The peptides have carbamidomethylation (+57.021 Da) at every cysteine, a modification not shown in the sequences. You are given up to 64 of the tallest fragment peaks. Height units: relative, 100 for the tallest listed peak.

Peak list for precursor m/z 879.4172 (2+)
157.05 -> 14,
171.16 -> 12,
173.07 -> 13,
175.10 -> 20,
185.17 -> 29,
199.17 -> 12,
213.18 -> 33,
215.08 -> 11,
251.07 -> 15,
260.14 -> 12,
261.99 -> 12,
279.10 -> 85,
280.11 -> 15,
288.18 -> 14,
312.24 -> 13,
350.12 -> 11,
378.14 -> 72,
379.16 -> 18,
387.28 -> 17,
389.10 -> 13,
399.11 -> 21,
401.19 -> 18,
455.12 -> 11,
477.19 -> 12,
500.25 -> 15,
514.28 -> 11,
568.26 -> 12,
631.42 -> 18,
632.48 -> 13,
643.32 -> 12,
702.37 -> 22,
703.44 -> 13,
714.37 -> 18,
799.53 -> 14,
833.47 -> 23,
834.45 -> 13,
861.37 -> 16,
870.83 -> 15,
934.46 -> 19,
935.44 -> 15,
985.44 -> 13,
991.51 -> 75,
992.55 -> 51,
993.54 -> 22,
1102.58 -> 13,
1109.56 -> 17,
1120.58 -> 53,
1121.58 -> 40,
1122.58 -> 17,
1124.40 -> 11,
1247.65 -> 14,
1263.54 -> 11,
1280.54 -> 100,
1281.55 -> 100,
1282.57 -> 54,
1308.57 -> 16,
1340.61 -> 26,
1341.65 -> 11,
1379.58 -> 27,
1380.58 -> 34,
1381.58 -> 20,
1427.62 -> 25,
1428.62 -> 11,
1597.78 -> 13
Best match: YDVVCEGTMAMLVIR selected as M+1
Certainty: 0.55
Next best: none of these (0.45)
Observed mass: 1756.820 Da (M+1 peak)
What each peak is: 175.10 -> y1 | 288.18 -> y2 | 387.28 -> y3 | 500.25 -> y4 | 631.42 -> y5 | 702.37 -> y6 | 833.47 -> y7 | 934.46 -> y8 | 991.51 -> y9 | 1120.58 -> y10 | 1280.54 -> y11 | 1379.58 -> y12 | 279.10 -> b2 | 378.14 -> b3 | 477.19 -> b4 | 157.05 -> y1-H2O | 1102.58 -> y10-H2O | 1263.54 -> y11-NH3 | 251.07 -> a2 | 350.12 -> a3 | 379.16 -> b3 13C | 703.44 -> y6 13C | 834.45 -> y7 13C | 992.55 -> y9 13C | 1121.58 -> y10 13C | 1281.55 -> y11 13C

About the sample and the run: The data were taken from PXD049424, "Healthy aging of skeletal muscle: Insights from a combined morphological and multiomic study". Biological source: Homo sapiens. Conditions of this sample: material: skeletal muscle biopsy; clinical group: healthy (no neuromuscular disorder); extract: whole tissue protein lysate, tryptic digest. The digesting enzyme was trypsin. The instrument in this experiment was Orbitrap Fusion Lumos; ions were fragmented by HCD. Fragment tolerance: 0.5 m/z.